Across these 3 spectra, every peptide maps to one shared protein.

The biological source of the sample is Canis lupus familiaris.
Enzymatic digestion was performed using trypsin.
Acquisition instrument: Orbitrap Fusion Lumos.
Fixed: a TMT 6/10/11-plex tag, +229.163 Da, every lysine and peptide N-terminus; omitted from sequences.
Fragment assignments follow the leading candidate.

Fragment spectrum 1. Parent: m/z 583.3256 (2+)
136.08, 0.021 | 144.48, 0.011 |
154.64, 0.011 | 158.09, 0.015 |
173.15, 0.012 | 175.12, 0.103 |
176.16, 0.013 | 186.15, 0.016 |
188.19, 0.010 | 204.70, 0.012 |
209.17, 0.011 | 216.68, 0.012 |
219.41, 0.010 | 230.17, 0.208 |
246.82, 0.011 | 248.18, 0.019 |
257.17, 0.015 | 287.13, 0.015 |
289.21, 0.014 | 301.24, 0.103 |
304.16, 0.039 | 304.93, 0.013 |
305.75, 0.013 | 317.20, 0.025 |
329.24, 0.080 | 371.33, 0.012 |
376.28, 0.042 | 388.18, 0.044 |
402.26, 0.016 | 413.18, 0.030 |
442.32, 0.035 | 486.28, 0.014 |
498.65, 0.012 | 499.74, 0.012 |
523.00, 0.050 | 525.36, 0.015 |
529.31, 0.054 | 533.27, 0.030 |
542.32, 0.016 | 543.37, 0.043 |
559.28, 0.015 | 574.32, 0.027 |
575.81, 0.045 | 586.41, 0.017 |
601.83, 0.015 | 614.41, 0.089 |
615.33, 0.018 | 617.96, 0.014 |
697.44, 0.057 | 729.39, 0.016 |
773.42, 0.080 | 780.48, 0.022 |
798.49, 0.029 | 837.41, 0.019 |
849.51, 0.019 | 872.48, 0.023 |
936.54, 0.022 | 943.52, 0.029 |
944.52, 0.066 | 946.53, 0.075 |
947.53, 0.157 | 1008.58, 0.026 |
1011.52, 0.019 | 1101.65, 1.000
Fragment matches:
mz,ion
175.12,y(1)
304.16,y(2)
837.41,y(7)
329.24,b(1)
442.32,b(2)
543.37,b(3)
614.41,b(4)
158.09,y(1)-NH3
287.13,y(2)-NH3
388.18,y(3)-NH3
559.28,y(5)-CH4SO
773.42,y(7)-CH4SO
525.36,b(3)-H2O
697.44,b(5)-CH4SO
798.49,b(6)-CH4SO
301.24,a(1)
586.41,a(4)
574.32,precursor-H2O²⁺
230.17,whole tag
Candidate peptides:
1. VLTAM(+15.99)TER | 99%

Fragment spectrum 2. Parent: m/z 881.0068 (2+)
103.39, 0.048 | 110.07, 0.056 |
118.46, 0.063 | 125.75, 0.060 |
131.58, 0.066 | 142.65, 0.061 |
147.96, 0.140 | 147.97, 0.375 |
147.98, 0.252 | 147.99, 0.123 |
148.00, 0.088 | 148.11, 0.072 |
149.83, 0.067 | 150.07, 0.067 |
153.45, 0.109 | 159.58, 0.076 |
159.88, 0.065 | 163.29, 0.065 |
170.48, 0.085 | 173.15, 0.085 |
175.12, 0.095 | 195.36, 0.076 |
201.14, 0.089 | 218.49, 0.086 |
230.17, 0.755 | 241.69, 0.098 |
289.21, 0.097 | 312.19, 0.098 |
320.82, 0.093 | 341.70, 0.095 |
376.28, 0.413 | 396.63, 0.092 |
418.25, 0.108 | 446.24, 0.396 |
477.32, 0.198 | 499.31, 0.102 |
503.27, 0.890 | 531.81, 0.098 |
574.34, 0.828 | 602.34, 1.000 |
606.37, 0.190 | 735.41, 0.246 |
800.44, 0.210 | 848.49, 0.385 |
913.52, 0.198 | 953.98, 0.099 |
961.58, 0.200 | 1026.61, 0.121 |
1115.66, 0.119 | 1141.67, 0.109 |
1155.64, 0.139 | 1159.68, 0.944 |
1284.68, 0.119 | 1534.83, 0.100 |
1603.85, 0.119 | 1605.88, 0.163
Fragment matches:
mz,ion
376.28,y(1)
477.32,y(2)
606.37,y(3)
735.41,y(4)
848.49,y(5)
961.58,y(6)
531.81,y(7)²⁺
1159.68,y(8)
446.24,b(2)
503.27,b(3)
602.34,b(4)
800.44,b(6)
913.52,b(7)
1026.61,b(8)
1155.64,b(9)
1284.68,b(10)
1141.67,y(8)-H2O
289.21,a(1)
418.25,a(2)
574.34,a(4)
312.19,int(PTI)
230.17,whole tag
Candidate peptides:
1. SEGVPTILEETK | 99%

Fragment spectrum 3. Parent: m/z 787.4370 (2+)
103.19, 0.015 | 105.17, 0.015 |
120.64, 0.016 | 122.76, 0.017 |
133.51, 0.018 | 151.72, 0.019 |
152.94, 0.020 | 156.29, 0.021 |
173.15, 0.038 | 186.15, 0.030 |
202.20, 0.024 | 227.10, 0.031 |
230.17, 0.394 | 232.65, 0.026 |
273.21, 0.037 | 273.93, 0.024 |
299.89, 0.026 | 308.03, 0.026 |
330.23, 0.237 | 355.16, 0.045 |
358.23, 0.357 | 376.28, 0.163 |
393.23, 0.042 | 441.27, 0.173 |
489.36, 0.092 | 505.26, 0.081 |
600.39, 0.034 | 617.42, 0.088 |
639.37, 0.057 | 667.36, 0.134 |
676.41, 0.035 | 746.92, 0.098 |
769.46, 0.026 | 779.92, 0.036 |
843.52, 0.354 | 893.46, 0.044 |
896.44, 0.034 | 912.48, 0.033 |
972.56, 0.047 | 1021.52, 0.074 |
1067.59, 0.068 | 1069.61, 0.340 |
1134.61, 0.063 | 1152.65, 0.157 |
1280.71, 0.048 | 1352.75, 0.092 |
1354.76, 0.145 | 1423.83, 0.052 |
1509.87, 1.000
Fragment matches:
mz,ion
376.28,y(1)
489.36,y(2)
617.42,y(3)
843.52,y(5)
972.56,y(6)
1069.61,y(7)
358.23,b(1)
505.26,b(2)
600.39,y(3)-NH3
1152.65,y(8)-CH4SO
441.27,b(2)-CH4SO
667.36,b(4)-CH4SO
893.46,b(6)-CH4SO
1021.52,b(7)-CH4SO
1134.61,b(8)-CH4SO
330.23,a(1)
355.16,int(PEQ)
230.17,whole tag
Candidate peptides:
1. QM(+15.99)PEPEQLK | 99%

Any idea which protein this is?
Protein diaphanous homolog 1 (DIAPH1, A0A8C0M2C3).

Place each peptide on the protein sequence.
VLTAMTER (279-286), QMPEPEQLK (908-916), SEGVPTILEETK (1265-1276).

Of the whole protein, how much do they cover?
The peptides cover 29 of the 1283 residues, i.e. 2%.